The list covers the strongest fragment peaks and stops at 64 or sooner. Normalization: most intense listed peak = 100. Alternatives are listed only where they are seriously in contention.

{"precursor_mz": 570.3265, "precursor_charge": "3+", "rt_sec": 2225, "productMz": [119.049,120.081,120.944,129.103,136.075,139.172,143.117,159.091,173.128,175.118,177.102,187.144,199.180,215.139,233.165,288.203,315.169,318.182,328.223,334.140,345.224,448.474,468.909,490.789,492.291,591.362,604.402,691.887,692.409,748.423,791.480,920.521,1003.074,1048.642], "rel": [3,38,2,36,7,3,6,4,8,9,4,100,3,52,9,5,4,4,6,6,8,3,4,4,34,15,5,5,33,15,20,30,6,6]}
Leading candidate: TLLFGEKEVTVFGIR
Match confidence: 50%
Alternative assignments: TLLFGEKEVTVFGLR (prob. 50%)
Leucine and isoleucine cannot be told apart here.
Peak annotations, assuming the first:
* 187.144 = a2
* 215.139 = b2
* 120.081 = immonium F
* 492.291 = y4
* 692.409 = y6
* 920.521 = y8
* 791.480 = y7
* 591.362 = y5
* 175.118 = y1
* 345.224 = y3
* 334.140 = int FGE
* 328.223 = b3
* 288.203 = y2
* 318.182 = int LFG

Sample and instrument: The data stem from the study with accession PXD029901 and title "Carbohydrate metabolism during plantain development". Derived from Musa AAB Group. Fruit pulp proteomes of two plantain banana cultivars were followed from bunch emergence to maturity to study starch and sugar synthesis and breakdown. Five plants per cultivar were sampled repeatedly, one fruit per plant, at successive weeks after bunch emergence (6 to 12 weeks analysed by proteomics), combined with metabolite quantification and flux modelling. The sample: material: fruit pulp; extract: phenol extraction, ammonium acetate precipitation, tryptic digest. Digestion protease: trypsin. Instrument used: Q Exactive.